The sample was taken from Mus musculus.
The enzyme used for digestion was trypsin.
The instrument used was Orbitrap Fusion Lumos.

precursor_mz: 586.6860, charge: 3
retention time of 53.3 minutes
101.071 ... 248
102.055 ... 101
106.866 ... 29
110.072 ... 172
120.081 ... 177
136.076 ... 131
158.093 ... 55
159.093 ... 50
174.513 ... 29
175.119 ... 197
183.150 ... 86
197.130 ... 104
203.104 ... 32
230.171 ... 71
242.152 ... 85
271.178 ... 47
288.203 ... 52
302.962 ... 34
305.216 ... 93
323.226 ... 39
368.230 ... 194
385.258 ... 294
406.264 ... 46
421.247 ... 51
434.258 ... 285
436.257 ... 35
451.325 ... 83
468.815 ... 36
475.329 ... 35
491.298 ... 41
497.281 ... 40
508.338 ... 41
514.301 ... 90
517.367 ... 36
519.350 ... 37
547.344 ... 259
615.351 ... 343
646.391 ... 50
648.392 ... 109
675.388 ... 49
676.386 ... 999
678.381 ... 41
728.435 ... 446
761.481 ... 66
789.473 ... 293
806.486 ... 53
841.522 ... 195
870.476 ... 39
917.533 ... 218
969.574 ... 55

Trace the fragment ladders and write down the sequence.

For precursor m/z 586.6860 and charge 3+: neutral mass 1757.036 Da.

y ladder, starting at 19.018 for water plus a proton, read from the C-terminus:
y1 175.119: +156.101 = R
y2 288.203: +113.084 = L/I
y3 385.258: +97.055 = P
y4 514.301: +129.043 = E
y5 615.351: +101.050 = T
y6 728.435: +113.084 = L/I
y7 841.522: +113.087 = L/I
y8 969.574: +128.052 = Q
Remaining mass between the last y ion and MH+: 788.47 = residues not identified by this step

From the N-terminus, the b series, with one proton (1.007) as its origin:
b1 434.258: +433.251 = E with the terminal +304.21
b2 547.344: +113.086 = L/I
b3 676.386: +129.042 = E
b4 789.473: +113.087 = L/I
b5 917.533: +128.060 = Q

Matched to [TMTpro]-ELELQILTEPIR, 1757.026 Da calc. Caveat: nothing in these steps tells L from I.

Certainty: 99%
Explained peaks: 101.071 [Imm-Q]; 102.055 [Imm-E]; 158.093 [y1-NH3]; 175.119 [y1]; 242.152 [internal-LQ]; 271.178 [y2-NH3]; 288.203 [y2]; 305.216 [tag ion]; 368.230 [y3-NH3]; 385.258 [y3]; 406.264 [a1]; 434.258 [b1]; 497.281 [y4-NH3]; 514.301 [y4]; 519.350 [a2]; 547.344 [b2]; 615.351 [y5]; 648.392 [a3]; 676.386 [b3]; 728.435 [y6]; 761.481 [a4]; 789.473 [b4]; 841.522 [y7]; 917.533 [b5]; 969.574 [y8]